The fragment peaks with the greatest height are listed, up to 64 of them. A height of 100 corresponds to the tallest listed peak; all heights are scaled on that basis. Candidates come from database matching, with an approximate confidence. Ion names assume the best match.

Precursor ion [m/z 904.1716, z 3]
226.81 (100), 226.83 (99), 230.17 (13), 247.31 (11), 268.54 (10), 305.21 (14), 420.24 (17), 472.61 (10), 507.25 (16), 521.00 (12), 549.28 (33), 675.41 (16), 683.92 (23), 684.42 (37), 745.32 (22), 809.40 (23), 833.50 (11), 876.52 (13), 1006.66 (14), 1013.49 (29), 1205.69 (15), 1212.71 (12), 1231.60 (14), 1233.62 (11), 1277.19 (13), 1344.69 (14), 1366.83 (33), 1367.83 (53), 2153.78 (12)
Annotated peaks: {"cleaved tag": 305.21, "b1+": 420.24, "b2+": 549.28, "y7-NH3++": 675.41, "y7++": 683.92, "y7++ isotope": 684.42, "b4+": 809.40, "b6+": 1013.49, "b8+": 1231.60, "b9+": 1344.69, "y7+": 1366.83, "y7+ isotope": 1367.83}
Candidate peptides: {"(+304.21)-DEPYFGFAIPGTNNK(+304.21)K(+304.21)": "probable, 90%"}
Modified residues: a TMTpro tag on the N-terminus, a TMTpro tag on K15 and a TMTpro tag on K16
Intensity explained: 44%
Cleavages seen: 6 of 15
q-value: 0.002
Protein: Methionine--tRNA ligase (metG, Q6MMA3)
Protein positions: 233-248
Species: Bdellovibrio bacteriovorus
Precursor neutral mass: 2709.493 Da
Order not fixed by the main ion series: P3-Y4, F5-G6, F7-A8, P10-K16

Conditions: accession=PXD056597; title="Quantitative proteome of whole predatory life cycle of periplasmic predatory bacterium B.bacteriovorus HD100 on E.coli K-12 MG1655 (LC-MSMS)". This sample is of Bdellovibrio bacteriovorus HD100 origin. Sample details: strain: HD100 and K-12 MG1655; material: cell pellet; genotype: wild type; medium: Ca/HEPES buffer. Enzyme used for proteolysis: trypsin. Instrument of acquisition: Orbitrap Fusion Lumos.